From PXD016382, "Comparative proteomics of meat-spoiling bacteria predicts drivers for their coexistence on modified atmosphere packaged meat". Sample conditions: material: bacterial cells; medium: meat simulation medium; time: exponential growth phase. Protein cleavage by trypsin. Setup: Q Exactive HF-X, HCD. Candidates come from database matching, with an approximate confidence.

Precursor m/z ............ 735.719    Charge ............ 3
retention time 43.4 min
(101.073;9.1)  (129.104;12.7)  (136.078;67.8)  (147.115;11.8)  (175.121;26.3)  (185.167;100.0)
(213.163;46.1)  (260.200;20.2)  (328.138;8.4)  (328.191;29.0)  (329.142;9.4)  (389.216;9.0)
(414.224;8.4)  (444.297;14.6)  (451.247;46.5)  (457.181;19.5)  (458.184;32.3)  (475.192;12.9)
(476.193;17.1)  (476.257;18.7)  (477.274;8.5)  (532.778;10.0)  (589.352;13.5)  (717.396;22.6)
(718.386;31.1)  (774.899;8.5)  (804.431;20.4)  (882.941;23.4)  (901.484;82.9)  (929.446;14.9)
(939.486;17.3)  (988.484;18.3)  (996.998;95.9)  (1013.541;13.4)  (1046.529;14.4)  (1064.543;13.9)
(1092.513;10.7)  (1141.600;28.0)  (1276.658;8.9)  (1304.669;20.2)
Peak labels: 147.115 y(1) +K, 389.216 y(4) +GGQ, 476.257 y(5) +S, 717.396 y(7) +QL, 804.431 y(8) +S, 901.484 y(9) +P, 451.247 y(9)^2+, 1064.543 y(10) +Y, 532.778 y(10)^2+, 774.899 y(14)^2+, 882.941 y(16)^2+ +TD, 939.486 y(17)^2+ +L, 996.998 y(18)^2+ +D, 1046.529 y(19)^2+ +V, 213.163 b(2) +LV, 328.191 b(3) +D, 1013.541 b(9), 1141.600 b(10) +Q, 1304.669 b(11) +Y, 129.104 y(1)-H2O, 988.484 y(18)-NH3^2+, 185.167 a(2), 101.073 immonium Q, 136.078 immonium Y
Best match: LVDLTDRAEQYPSQLSGGQK (prob. 0.99)
PTMs: none
Molecular formula: C94H153N27O34
Calculated monoisotopic mass: 2204.1073 Da
Backbone bonds with an ion: 13 of 19
Order not shown by the fragments: T5-D6, R7-E9, Q14-L15, G17-Q19